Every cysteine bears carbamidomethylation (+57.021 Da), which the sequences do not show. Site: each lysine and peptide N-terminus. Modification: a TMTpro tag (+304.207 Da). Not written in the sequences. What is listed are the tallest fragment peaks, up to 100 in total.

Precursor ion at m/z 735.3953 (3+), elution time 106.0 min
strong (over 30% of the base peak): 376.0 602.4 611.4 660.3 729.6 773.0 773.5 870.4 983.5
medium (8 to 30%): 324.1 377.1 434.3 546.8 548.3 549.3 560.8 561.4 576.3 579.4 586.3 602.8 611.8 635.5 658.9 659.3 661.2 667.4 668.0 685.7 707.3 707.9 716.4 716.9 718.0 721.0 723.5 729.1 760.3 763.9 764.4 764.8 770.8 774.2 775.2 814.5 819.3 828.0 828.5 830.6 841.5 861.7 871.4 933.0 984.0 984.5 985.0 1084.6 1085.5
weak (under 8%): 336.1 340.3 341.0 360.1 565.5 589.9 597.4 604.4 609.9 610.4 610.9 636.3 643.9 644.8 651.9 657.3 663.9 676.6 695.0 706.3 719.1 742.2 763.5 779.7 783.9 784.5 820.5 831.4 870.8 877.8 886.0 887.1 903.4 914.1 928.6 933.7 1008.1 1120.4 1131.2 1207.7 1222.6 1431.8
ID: EPELPLHTLFFNTWR, 99%
Elemental formula: C99[13C]7H155N23[15N]2O26
Theoretical neutral mass: 2203.1751 Da
Error: -5.0 ppm
Bond coverage: 6 of 14
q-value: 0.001
Measured neutral mass: 2203.164 Da
Order taken from the database: P2-E3, P5-H7, T8-L9, N12-R15
Labelled peaks: b3+ (660.3); y7+ or b6+ (983.5); y12++ (773.0); y9++ or b8++ (611.4); parent-H2O+++ (729.6); b8-H2O++ or y9-H2O++ (602.4); y6+ (870.4); y8+ (1084.6); y12-H2O++ (763.9); y11++ (716.4); b7++ (560.8); y8+ 13C (1085.5); b3+ 13C (661.2); b9-H2O++ or y10-H2O++ (658.9); y10++ or b9++ (668.0); y13-H2O++ (828.5); b1+ (434.3); y4+ (576.3); y11+ (1431.8); y14++ (886.0); y5-NH3+ (706.3)

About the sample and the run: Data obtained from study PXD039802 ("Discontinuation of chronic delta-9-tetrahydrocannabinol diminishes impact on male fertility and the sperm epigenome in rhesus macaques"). The sample under study is from Macaca mulatta. Sample details: run type: fraction series; material: seminal fluid; mixed conditions: pre-THC, moderate THC, heavy THC and post-discontinuation samples plus pooled reference. Digestion enzyme: trypsin. Instrument of acquisition: Orbitrap Fusion. Fragment tolerance: 0.5 m/z.